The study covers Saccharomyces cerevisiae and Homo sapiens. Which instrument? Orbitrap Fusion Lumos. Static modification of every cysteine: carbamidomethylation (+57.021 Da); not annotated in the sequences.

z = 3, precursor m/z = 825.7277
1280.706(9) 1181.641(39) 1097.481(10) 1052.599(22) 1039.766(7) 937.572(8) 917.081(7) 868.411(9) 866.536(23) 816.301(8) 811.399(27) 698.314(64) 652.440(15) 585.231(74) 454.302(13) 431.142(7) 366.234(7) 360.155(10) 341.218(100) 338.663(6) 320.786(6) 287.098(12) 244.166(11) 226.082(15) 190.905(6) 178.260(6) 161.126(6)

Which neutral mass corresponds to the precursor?
It comes to 2474.161 Da, via (m/z − 1.00728) × 3.

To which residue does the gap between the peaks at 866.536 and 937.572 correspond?
Delta = 71.036; match: alanine (A) (residue mass 71.037).

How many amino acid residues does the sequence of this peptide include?
Length: 22 residues.

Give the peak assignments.
ion	m/z
y2 +PK	244.17
y3 +P	341.22
y4 +L	454.30
y6 +VV	652.44
y8 +DV	866.54
y9 +A	937.57
y10 +D	1052.60
y11 +E	1181.64
y12 +V	1280.71
b2-H3PO4	226.08
b5-H3PO4	585.23
b6-H3PO4	698.31
b7-H3PO4	811.40
b10-H3PO4	1097.48
int(GND)	287.10
int(PFD)	360.16
int(EDAD)	431.14

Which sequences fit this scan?
(ac)-S(ph)NPFDLLGNDVEDADVVVLPPK - 99%

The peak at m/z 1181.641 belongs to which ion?
Assignment for m/z 1181.641: y11, i.e. the last 11 residues (EDADVVVLPPK), charge 1+.

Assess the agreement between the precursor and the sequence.
The theoretical m/z is 825.7279, which gives an error of -0.2 ppm.

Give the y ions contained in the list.
y2, y3, y4, y6, y8, y9, y10, y11 and y12.

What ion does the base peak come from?
Assignment for m/z 341.218: y3, i.e. the last 3 residues (PPK), charge 1+.